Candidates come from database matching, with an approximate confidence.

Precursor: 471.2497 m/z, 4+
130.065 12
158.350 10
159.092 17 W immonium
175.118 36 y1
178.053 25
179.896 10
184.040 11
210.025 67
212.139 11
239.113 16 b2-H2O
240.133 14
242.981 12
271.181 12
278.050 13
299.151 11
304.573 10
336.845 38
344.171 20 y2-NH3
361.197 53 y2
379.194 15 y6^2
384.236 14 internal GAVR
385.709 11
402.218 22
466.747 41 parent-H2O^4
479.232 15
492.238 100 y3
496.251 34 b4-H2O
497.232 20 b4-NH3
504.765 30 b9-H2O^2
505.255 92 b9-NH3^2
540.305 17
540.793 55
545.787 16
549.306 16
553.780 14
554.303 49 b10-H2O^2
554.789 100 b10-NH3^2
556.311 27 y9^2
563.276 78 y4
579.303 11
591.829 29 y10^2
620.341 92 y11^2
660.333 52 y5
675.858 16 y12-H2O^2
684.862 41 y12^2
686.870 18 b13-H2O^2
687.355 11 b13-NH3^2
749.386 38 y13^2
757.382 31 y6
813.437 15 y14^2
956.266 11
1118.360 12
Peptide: QQKEEGAVRVPPAMWR
Match confidence: 0.99
Modified residues: none
Precursor mass error: +0.9 ppm
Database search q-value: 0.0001
Residues the ladder does not order: V8-V10

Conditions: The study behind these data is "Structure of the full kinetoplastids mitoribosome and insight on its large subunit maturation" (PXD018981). The study covers Leishmania tarentolae and Trypanosoma cruzi cruzi. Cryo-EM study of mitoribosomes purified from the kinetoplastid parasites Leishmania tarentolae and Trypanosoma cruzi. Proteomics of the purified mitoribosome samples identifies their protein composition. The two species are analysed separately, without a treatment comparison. Digestion protease: trypsin. Acquisition was done on Q Exactive.